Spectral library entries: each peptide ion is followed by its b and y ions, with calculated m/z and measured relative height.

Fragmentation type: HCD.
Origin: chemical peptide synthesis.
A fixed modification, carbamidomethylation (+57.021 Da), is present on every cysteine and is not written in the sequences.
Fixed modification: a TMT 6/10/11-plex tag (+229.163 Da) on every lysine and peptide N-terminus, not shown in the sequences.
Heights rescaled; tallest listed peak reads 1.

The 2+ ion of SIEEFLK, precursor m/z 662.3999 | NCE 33
(317.20) 0.85 (b1)
(376.28) 1.00 (y1)
(430.29) 0.50 (b2)
(489.36) 0.44 (y2)
(559.33) 0.64 (b3)
(636.43) 0.65 (y3)
(688.37) 0.75 (b4)
(765.47) 0.47 (y4)
(835.44) 0.47 (b5)
(894.51) 0.46 (y5)
(948.52) 0.31 (b6)
(1007.60) 0.25 (y6)

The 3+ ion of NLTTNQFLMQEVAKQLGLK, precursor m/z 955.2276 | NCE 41
(344.21) 1.00 (b1)
(376.28) 0.63 (y1)
(457.30) 0.50 (b2)
(489.36) 0.16 (y2)
(546.38) 0.40 (y3)
(558.34) 0.53 (b3)
(572.89) 0.02 (y6++)
(608.41) 0.04 (y7++)
(657.95) 0.03 (y8++)
(659.39) 0.14 (b4)
(659.47) 0.18 (y4)
(773.44) 0.42 (b5)
(786.50) 0.03 (y10++)
(787.52) 0.14 (y5)
(901.49) 0.63 (b6)
(1039.08) 0.02 (b14++)
(1048.56) 0.34 (b7)
(1161.65) 0.21 (b8)
(1215.82) 0.09 (y7)
(1292.69) 0.06 (b9)
(1314.89) 0.04 (y8)
(1420.75) 0.03 (b10)
(1443.93) 0.03 (y9)
(1549.79) 0.03 (b11)

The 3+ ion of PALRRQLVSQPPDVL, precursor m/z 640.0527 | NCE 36
(132.10) 0.24 (y1)
(231.17) 0.12 (y2)
(412.28) 0.02 (b5++)
(443.25) 0.05 (y4)
(532.85) 0.02 (b7++)
(540.30) 0.31 (y5)
(582.38) 0.05 (b8++)
(625.90) 0.19 (b9++)
(689.93) 0.74 (b10++)
(738.45) 0.02 (b11++)
(844.49) 1.00 (b13++)
(894.03) 0.05 (b14++)

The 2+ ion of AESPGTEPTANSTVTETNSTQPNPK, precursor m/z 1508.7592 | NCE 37
(301.21) 0.08 (b1)
(376.28) 0.05 (y1)
(430.25) 0.27 (b2)
(473.33) 1.00 (y2)
(517.28) 0.29 (b3)
(587.37) 0.06 (y3)
(671.36) 0.03 (b5)
(684.42) 0.83 (y4)
(772.40) 0.15 (b6)
(812.48) 0.05 (y5)
(901.45) 0.38 (b7)
(913.53) 0.05 (y6)
(1000.56) 0.05 (y7)
(1099.55) 0.03 (b9)
(1114.61) 0.04 (y8)
(1170.58) 0.05 (b10)
(1215.65) 0.04 (y9)
(1284.63) 0.04 (b11)
(1445.74) 0.03 (y11)

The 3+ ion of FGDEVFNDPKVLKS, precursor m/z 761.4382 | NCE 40
(377.24) 0.10 (b1)
(434.26) 0.04 (b2)
(463.31) 0.09 (y2)
(516.86) 0.03 (y5++)
(549.29) 0.28 (b3)
(565.39) 1.00 (y6++)
(576.39) 0.10 (y3)
(675.46) 0.07 (y4)
(678.33) 0.19 (b4)
(777.40) 0.10 (b5)
(804.43) 0.02 (b10++)
(924.47) 0.03 (b6)
(1038.51) 0.04 (b7)
(1129.77) 0.04 (y6)
(1153.54) 0.20 (b8)

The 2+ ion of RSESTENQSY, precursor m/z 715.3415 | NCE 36
(182.08) 0.17 (y1)
(269.11) 0.15 (y2)
(386.27) 0.07 (b1)
(460.24) 0.39 (b6++)
(517.26) 0.57 (b7++)
(581.29) 1.00 (b8++)
(624.80) 0.40 (b9++)
(790.43) 0.09 (b5)
(919.47) 0.41 (b6)
(1033.51) 0.62 (b7)
(1161.57) 0.14 (b8)

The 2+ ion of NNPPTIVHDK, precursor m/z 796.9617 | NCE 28
(344.21) 0.31 (b1)
(376.28) 1.00 (y1)
(458.26) 0.90 (b2)
(491.30) 0.21 (y2)
(555.31) 0.16 (b3)
(568.34) 0.31 (y8++)
(609.33) 0.07 (b9++)
(625.36) 0.09 (y9++)
(628.36) 0.25 (y3)
(727.43) 0.27 (y4)
(753.41) 0.07 (b5)
(866.49) 0.20 (b6)
(965.56) 0.25 (b7)
(1038.61) 0.21 (y7)
(1102.62) 0.14 (b8)
(1135.67) 0.75 (y8)
(1217.65) 0.62 (b9)
(1249.71) 0.12 (y9)

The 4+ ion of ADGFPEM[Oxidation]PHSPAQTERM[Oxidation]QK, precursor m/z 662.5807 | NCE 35
(301.21) 0.03 (b1)
(376.28) 0.07 (y1)
(404.24) 0.04 (y4++)
(416.23) 0.15 (b2)
(473.26) 0.15 (b3)
(474.25) 0.02 (y10+++)
(504.33) 0.05 (y2)
(519.94) 0.04 (y11+++)
(552.29) 0.09 (y12+++)
(601.30) 0.03 (y13+++)
(614.29) 0.07 (b9++)
(618.83) 0.03 (y8++)
(620.32) 1.00 (b4)
(644.32) 0.06 (y14+++)
(651.37) 0.03 (y3)
(657.80) 0.10 (b10++)
(667.36) 0.52 (y9++)
(676.67) 0.04 (y15+++)
(710.87) 0.43 (y10++)
(717.38) 0.04 (b5)
(741.85) 0.02 (b12++)
(779.40) 0.14 (y11++)
(805.88) 0.01 (b13++)
(827.93) 0.25 (y12++)
(846.42) 0.64 (b6)
(901.45) 0.04 (y13++)
(920.92) 0.01 (b15++)
(993.45) 0.27 (b7)
(1333.71) 0.01 (y9)

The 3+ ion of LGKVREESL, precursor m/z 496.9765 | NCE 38
(132.10) 0.82 (y1)
(219.13) 0.82 (y2)
(343.25) 0.31 (b1)
(379.27) 0.92 (b3++)
(400.28) 0.07 (b2)
(428.80) 1.00 (b4++)
(506.86) 0.07 (b5++)
(545.33) 0.04 (y7++)
(573.84) 0.49 (y8++)
(633.32) 0.04 (y5)
(635.90) 0.04 (b7++)
(679.41) 0.03 (b8++)
(732.39) 0.05 (y6)
(1146.67) 0.03 (y8)